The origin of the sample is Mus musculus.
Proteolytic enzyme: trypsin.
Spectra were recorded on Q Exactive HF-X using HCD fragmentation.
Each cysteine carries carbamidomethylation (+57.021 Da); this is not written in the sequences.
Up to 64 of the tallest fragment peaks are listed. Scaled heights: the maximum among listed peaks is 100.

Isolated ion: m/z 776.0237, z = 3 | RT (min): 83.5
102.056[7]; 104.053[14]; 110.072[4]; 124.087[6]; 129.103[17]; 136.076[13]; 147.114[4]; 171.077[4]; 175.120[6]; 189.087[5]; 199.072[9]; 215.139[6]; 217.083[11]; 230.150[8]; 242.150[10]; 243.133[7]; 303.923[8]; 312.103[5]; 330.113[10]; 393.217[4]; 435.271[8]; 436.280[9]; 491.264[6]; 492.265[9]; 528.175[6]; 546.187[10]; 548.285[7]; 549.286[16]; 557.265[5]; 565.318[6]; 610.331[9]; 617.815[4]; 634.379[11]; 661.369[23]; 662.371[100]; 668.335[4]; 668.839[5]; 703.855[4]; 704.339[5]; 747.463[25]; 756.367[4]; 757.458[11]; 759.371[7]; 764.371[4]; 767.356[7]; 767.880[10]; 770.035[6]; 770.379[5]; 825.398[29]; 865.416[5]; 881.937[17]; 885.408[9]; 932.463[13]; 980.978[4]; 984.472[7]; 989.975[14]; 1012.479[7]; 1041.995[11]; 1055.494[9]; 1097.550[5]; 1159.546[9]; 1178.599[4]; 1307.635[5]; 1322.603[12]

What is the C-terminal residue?
R (arginine).

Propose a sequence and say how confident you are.
ESMDTIDQATHLVEQAHNMR
Match confidence: almost certain, 99%

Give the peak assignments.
{"825.398": "y14(2+)", "881.937": "y15(2+)", "549.286": "y9(2+)", "104.053": "Imm-M", "989.975": "y17(2+)", "932.463": "y16(2+)", "217.083": "b2", "767.880": "y13(2+)", "546.187": "b5-H2O", "330.113": "b3-H2O", "885.408": "y7", "1055.494": "y18(2+)", "199.072": "b2-H2O", "984.472": "y8", "102.056": "a1", "759.371": "y13-NH3(2+)", "175.120": "y1", "189.087": "a2", "1097.550": "y9", "668.839": "y11(2+) M+1", "557.265": "y4", "703.855": "y12(2+)", "110.072": "Imm-H", "668.335": "y11(2+)", "756.367": "y6", "617.815": "y10(2+)", "980.978": "y17-H2O(2+)"}
Looks chimeric with: TKYFFFDDGNGLK (2+), giving y1 147.114, b2 230.150, b3 393.217, y9 1012.479, y10 1159.546, y11 1322.603